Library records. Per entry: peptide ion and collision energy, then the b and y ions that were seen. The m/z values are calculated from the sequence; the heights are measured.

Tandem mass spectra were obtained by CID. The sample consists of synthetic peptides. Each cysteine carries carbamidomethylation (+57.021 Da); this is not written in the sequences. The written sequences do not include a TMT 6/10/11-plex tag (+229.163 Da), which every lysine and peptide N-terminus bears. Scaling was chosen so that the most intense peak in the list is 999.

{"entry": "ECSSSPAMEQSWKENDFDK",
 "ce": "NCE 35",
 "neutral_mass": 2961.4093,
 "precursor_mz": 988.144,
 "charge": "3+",
 "peaks": {"359.213": [70, "b1"], "376.276": [589, "y1"], "377.203": [90, "y4++"], "491.303": [90, "y2"], "519.243": [50, "b2"], "606.275": [60, "b3"], "638.371": [380, "y3"], "677.374": [70, "y7++"], "693.307": [80, "b4"], "753.398": [100, "y4"], "770.414": [150, "y8++"], "780.340": [180, "b5"], "813.930": [130, "y9++"], "867.441": [110, "y5"], "877.959": [170, "y10++"], "942.481": [130, "y11++"], "948.429": [80, "b7"], "996.484": [60, "y6"], "1008.001": [40, "y12++"], "1043.519": [30, "y13++"], "1048.495": [240, "b14++"], "1079.470": [80, "b8"], "1092.046": [280, "y14++"], "1105.517": [130, "b15++"], "1135.562": [40, "y15++"], "1163.030": [999, "b16++"], "1179.078": [100, "y16++"], "1208.512": [140, "b9"], "1222.594": [80, "y17++"], "1236.564": [80, "b17++"], "1294.078": [609, "b18++"], "1302.609": [220, "y18++"], "1336.571": [90, "b10"], "1353.741": [50, "y7"], "1423.603": [40, "b11"], "1539.821": [20, "y8"], "1609.682": [40, "b12"], "1626.853": [40, "y9"]}}

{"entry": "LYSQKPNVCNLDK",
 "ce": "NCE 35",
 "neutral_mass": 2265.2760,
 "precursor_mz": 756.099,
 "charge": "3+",
 "peaks": {"343.254": [255, "b1"], "359.718": [42, "y4++"], "376.276": [999, "y1"], "489.268": [85, "y6++"], "491.303": [255, "y2"], "506.318": [213, "b2"], "539.837": [723, "b5++"], "546.289": [42, "y7++"], "593.350": [128, "b3"], "594.816": [170, "y8++"], "604.387": [149, "y3"], "645.385": [595, "b7++"], "694.919": [531, "b8++"], "718.430": [765, "y4"], "721.408": [298, "b4"], "773.445": [213, "y9++"], "774.934": [340, "b9++"], "831.956": [276, "b10++"], "837.474": [106, "y10++"], "878.460": [446, "y5"], "880.990": [510, "y11++"], "888.498": [383, "b11++"], "946.011": [149, "b12++"], "962.522": [765, "y12++"], "977.529": [128, "y6"], "1078.666": [234, "b5"], "1091.572": [64, "y7"], "1188.624": [553, "y8"], "1289.762": [21, "b7"], "1388.830": [42, "b8"], "1548.861": [42, "b9"]}}

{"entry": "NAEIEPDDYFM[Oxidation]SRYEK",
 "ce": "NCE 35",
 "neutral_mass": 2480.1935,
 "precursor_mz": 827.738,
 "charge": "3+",
 "peaks": {"376.276": [166, "y1"], "544.293": [333, "b3"], "657.377": [166, "b4"], "668.382": [166, "y3"], "684.845": [999, "y8++"], "742.358": [500, "y9++"], "786.419": [833, "b5"], "848.398": [500, "y11++"], "969.461": [166, "y13++"], "998.499": [500, "b7"], "1033.983": [166, "y14++"], "1069.501": [166, "y15++"], "1113.526": [833, "b8"]}}

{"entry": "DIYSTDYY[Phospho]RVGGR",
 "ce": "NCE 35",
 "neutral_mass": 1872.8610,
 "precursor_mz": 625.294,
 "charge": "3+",
 "peaks": {"232.140": [40, "y2"], "272.669": [40, "y5++"], "289.162": [110, "y3"], "345.197": [200, "b1"], "388.230": [100, "y4"], "394.184": [40, "y6++"], "458.281": [290, "b2"], "475.716": [999, "y7++"], "533.229": [110, "y8++"], "544.331": [30, "y5"], "583.753": [240, "y9++"], "708.377": [170, "b4"], "743.826": [240, "b9++"], "765.343": [200, "y12++"], "787.361": [100, "y6"], "793.360": [130, "b10++"], "809.424": [80, "b5"], "821.871": [190, "b11++"], "850.382": [260, "b12++"], "924.451": [679, "b6"], "950.424": [50, "y7"], "1065.451": [20, "y8"], "1087.515": [20, "b7"], "1253.531": [10, "y10"]}}

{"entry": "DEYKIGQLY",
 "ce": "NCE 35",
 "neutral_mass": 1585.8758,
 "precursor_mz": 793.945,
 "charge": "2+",
 "peaks": {"345.197": [80, "b1"], "474.240": [80, "b2"], "497.784": [150, "b4++"], "554.326": [170, "b5++"], "582.837": [130, "b6++"], "621.850": [20, "y8++"], "637.303": [50, "b3"], "646.866": [679, "b7++"], "703.408": [999, "b8++"], "950.587": [70, "y6"], "994.561": [50, "b4"], "1107.645": [30, "b5"], "1113.651": [80, "y7"], "1164.667": [20, "b6"], "1242.693": [60, "y8"], "1292.725": [10, "b7"]}}

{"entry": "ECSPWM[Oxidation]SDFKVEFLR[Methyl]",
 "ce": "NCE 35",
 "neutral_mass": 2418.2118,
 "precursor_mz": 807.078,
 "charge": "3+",
 "peaks": {"302.219": [10, "y2"], "359.213": [50, "b1"], "449.287": [90, "y3"], "517.832": [30, "y6++"], "519.243": [50, "b2"], "578.330": [50, "y4"], "591.366": [999, "y7++"], "606.275": [60, "b3"], "648.879": [50, "y8++"], "677.398": [50, "y5"], "692.395": [50, "y9++"], "703.328": [10, "b4"], "765.913": [40, "y10++"], "858.953": [10, "y11++"], "871.918": [60, "b10++"], "889.408": [90, "b5"], "907.479": [70, "y12++"], "921.452": [40, "b11++"], "950.995": [40, "y13++"], "985.973": [170, "b12++"], "1031.010": [90, "y14++"], "1034.656": [20, "y6"], "1036.443": [20, "b6"], "1059.507": [110, "b13++"], "1116.049": [150, "b14++"], "1123.475": [50, "b7"], "1181.724": [20, "y7"], "1238.502": [160, "b8"], "1383.783": [10, "y9"]}}

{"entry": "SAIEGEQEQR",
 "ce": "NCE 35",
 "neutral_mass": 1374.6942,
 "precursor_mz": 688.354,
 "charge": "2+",
 "peaks": {"303.178": [659, "y2"], "317.202": [200, "b1"], "388.239": [340, "b2"], "432.220": [40, "y3"], "501.323": [470, "b3"], "560.279": [619, "y4"], "630.366": [999, "b4"], "746.343": [859, "y6"], "816.430": [839, "b6"], "875.385": [380, "y7"], "944.489": [310, "b7"], "988.469": [220, "y8"], "1059.506": [280, "y9"], "1073.531": [889, "b8"], "1201.590": [240, "b9"]}}

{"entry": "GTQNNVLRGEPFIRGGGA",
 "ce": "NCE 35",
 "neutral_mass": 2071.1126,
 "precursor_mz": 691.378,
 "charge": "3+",
 "peaks": {"287.192": [22, "b1"], "387.716": [22, "y8++"], "388.239": [55, "b2"], "417.220": [33, "y5"], "516.298": [77, "b3"], "530.305": [44, "y6"], "556.822": [209, "b8++"], "558.799": [11, "y11++"], "585.333": [77, "b9++"], "615.341": [22, "y12++"], "630.341": [99, "b4"], "649.854": [999, "b10++"], "664.875": [55, "y13++"], "677.373": [99, "y7"], "698.381": [66, "b11++"], "721.897": [44, "y14++"], "744.384": [209, "b5"], "771.915": [329, "b12++"], "774.426": [801, "y8"], "778.918": [33, "y15++"], "828.457": [329, "b13++"], "842.948": [33, "y16++"], "843.452": [209, "b6"], "893.471": [66, "y17++"], "903.468": [44, "y9"], "906.508": [11, "b14++"], "956.536": [88, "b7"], "960.490": [373, "y10"], "1169.659": [11, "b9"]}}

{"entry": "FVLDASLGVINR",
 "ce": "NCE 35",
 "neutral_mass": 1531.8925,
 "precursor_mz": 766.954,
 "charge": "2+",
 "peaks": {"289.162": [10, "y2"], "377.239": [240, "b1"], "402.246": [20, "y3"], "476.307": [210, "b2"], "501.314": [20, "y4"], "558.336": [80, "y5"], "578.838": [10, "y11++"], "589.391": [130, "b3"], "671.420": [60, "y6"], "704.418": [879, "b4"], "775.455": [60, "b5"], "829.489": [999, "y8"], "862.487": [100, "b6"], "944.516": [220, "y9"], "975.571": [40, "b7"], "1032.593": [140, "b8"], "1057.600": [280, "y10"], "1131.661": [120, "b9"], "1156.668": [240, "y11"], "1244.745": [50, "b10"], "1358.788": [60, "b11"]}}

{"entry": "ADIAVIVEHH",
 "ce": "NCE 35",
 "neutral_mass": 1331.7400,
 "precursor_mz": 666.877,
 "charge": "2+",
 "peaks": {"293.136": [60, "y2"], "301.207": [20, "b1"], "416.234": [160, "b2"], "422.178": [40, "y3"], "521.247": [110, "y4"], "529.318": [50, "b3"], "589.343": [999, "b9++"], "600.355": [130, "b4"], "634.331": [130, "y5"], "699.424": [340, "b5"], "733.399": [20, "y6"], "804.436": [30, "y7"], "812.508": [430, "b6"], "911.576": [380, "b7"], "917.520": [100, "y8"], "1032.547": [20, "y9"], "1040.619": [899, "b8"], "1177.678": [330, "b9"]}}

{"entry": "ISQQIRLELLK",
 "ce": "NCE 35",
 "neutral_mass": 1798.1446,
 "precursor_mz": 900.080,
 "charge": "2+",
 "peaks": {"343.254": [240, "b1"], "376.276": [829, "y1"], "430.286": [140, "b2"], "478.298": [60, "b6++"], "489.360": [330, "y2"], "500.839": [30, "y6++"], "557.381": [30, "y7++"], "558.345": [150, "b3"], "599.361": [230, "b8++"], "602.444": [839, "y3"], "621.411": [50, "y8++"], "655.903": [220, "b9++"], "685.440": [100, "y9++"], "686.403": [280, "b4"], "712.445": [440, "b10++"], "728.956": [190, "y10++"], "731.486": [190, "y4"], "799.488": [320, "b5"], "844.570": [410, "y5"], "955.589": [230, "b6"], "1000.672": [250, "y6"], "1068.673": [120, "b7"], "1113.756": [210, "y7"], "1197.715": [979, "b8"], "1241.814": [210, "y8"], "1310.799": [310, "b9"], "1369.873": [150, "y9"], "1423.883": [999, "b10"], "1456.905": [739, "y10"]}}

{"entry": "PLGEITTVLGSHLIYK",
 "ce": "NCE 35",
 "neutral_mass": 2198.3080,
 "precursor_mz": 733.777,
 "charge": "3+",
 "peaks": {"376.276": [220, "y1"], "440.307": [40, "b2"], "451.787": [60, "y5++"], "495.303": [20, "y6++"], "497.328": [20, "b3"], "523.813": [30, "y7++"], "539.339": [769, "y2"], "580.355": [70, "y8++"], "626.371": [150, "b4"], "629.890": [20, "y9++"], "652.423": [999, "y3"], "680.414": [30, "y10++"], "717.911": [290, "b12++"], "739.455": [90, "b5"], "765.507": [599, "y4"], "774.453": [470, "b13++"], "787.479": [20, "y12++"], "830.995": [569, "b14++"], "840.503": [50, "b6"], "880.511": [40, "y14++"], "902.566": [130, "y5"], "912.527": [140, "b15++"], "937.053": [10, "y15++"], "941.551": [100, "b7"], "989.598": [60, "y6"], "1040.619": [150, "b8"], "1046.620": [180, "y7"], "1153.703": [150, "b9"], "1159.704": [60, "y8"], "1210.724": [110, "b10"], "1297.756": [150, "b11"]}}